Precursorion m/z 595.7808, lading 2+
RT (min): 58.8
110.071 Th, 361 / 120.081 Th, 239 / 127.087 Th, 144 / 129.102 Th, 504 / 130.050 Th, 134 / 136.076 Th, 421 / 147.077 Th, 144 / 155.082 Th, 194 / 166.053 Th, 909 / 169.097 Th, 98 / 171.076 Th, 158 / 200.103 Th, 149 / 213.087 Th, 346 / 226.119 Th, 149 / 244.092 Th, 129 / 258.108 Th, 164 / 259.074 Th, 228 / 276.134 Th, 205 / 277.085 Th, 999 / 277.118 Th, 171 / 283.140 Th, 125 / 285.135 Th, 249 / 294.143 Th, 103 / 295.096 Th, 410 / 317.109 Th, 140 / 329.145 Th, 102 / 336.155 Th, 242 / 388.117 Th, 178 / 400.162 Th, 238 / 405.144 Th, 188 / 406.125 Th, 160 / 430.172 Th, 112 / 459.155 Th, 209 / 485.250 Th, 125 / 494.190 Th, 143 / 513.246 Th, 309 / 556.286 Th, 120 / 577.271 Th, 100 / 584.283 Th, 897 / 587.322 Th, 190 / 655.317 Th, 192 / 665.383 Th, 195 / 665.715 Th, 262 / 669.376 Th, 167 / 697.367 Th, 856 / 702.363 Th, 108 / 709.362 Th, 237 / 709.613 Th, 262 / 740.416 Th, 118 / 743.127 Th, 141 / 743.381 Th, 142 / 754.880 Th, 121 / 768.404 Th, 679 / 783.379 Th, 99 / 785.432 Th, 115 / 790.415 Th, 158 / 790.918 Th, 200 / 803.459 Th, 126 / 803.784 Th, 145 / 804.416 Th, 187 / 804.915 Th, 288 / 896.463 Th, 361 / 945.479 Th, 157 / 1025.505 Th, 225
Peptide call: HFDIALAQEM[Oxidation]
Estimated confidence: 0.99
Modifications: oxidation on M10
Formula: C52H79N13O17S
Calculated monoisotopic mass: 1189.5438 Da
Mass error: +2.8 ppm
Intensity explained: 51%
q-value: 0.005
Source protein: HEAT repeat-containing protein 5A (HEATR5A, Q86XA9)
Location: 1241-1250
Taxon: Homo sapiens
Precursor neutral mass: 1189.547 Da
What each peak is:
110.071: imm(H)
120.081: imm(F)
166.053: y1
200.103: internal AQ
258.108: internal QE
277.085: y2-18
285.135: b2
295.096: y2
329.145: internal AQE
400.162: b3
405.144: y3-18
406.125: y3-17
485.250: a4
494.190: y4
513.246: b4
556.286: a5
584.283: b5
669.376: a6
697.367: b6
768.404: b7
896.463: b8
1025.505: b9

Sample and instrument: Source species: Homo sapiens. Experimental condition: extract: HLA-I bound peptides (immunoprecipitation). There was no protease digestion in this experiment. Which instrument and fragmentation? Orbitrap Fusion Lumos and HCD.